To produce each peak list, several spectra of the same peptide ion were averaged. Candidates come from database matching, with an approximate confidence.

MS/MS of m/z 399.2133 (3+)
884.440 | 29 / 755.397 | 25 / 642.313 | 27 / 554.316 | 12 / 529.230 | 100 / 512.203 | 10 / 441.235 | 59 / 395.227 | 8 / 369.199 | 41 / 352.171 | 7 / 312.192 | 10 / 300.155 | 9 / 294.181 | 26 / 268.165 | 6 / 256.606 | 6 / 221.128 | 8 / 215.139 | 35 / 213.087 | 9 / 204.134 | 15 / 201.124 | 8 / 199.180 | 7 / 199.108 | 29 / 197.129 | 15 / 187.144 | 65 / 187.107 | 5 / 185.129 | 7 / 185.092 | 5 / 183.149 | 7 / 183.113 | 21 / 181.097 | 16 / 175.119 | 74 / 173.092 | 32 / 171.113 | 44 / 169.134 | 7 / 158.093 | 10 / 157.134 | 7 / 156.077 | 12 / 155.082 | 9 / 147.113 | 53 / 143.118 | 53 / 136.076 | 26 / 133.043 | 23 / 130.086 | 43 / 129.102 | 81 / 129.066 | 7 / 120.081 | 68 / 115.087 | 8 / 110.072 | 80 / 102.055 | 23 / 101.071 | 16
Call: PTIELIC(+57.02)GHR
Conf.: 99%
Elemental formula: C51H86N16O15S
Calculated monoisotopic mass: 1194.6179 Da
Explained intensity: 56%
Backbone bonds with an ion: 7 of 9
Protein match: Oxygen-insensitive NADPH nitroreductase (nfsA, P17117)
Residues: 3-12
Taxon: Escherichia coli
Order taken from the database: P1-T2, G8-H9
Matched peaks:
y1 175.119
y3 369.199
y4 529.230
y5 642.313
y6 755.397
b2 199.108
b3 312.192
b4 441.235
b5 554.316
y1-17 158.093
y3-17 352.171
y4-17 512.203
y4-17(2+) 256.606
b2-18 181.097
b3-18 294.181
a2 171.113
int. TI-28 187.144
int. TI-18 197.129
int. TI 215.139
imm E 102.055
imm H 110.072
imm C(cam) 133.043

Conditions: The sample was taken from Escherichia coli. Dissociation method: HCD.